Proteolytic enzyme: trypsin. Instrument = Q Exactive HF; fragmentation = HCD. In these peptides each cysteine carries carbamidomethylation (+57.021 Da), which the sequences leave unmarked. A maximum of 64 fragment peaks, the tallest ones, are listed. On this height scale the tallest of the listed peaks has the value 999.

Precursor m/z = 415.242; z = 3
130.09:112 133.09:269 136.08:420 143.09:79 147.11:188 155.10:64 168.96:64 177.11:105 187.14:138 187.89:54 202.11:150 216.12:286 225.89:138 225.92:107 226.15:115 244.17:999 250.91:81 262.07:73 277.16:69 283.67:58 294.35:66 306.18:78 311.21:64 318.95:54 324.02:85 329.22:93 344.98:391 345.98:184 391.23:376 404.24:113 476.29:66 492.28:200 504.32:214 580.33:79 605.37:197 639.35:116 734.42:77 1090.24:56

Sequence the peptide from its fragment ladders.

The precursor appears at m/z 415.242 with charge 3+; its neutral mass is 1242.704 Da.

Start at 19.018 (water plus a proton) and follow the y series from the C-terminus:
y1 147.11: +128.09 = K
y2 244.17: +97.06 = P
y3 391.23: +147.06 = F
y4 504.32: +113.09 = L/I
y5 605.37: +101.05 = T
MH+ minus the last y ion: 638.34 = a stretch of undetermined residues

b ions read from the N-terminal end; the starting point is a proton (1.007):
b ion 329.22: +328.21 = a stretch of undetermined residues
b ion 492.28: +163.06 = Y
b ion 639.35: +147.07 = F

Together the steps give [328.21]YFTLFPK, with each open stretch written as its mass. Read L as L or I.

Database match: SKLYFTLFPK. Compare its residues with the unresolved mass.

328.21 Da is SKL, whose residues add up to 328.211.
Total: 1242.701 Da calculated, 1242.704 Da from the precursor.

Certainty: 0.99
Peaks accounted for: 147.11: y1, 244.17: y2, 391.23: y3, 504.32: y4, 605.37: y5, 329.22: b3, 492.28: b4, 639.35: b5, 130.09: y1-NH3, 226.15: y2-H2O, 734.42: y6-H2O, 311.21: b3-H2O, 277.16: internal-LY, 136.08: imm. Y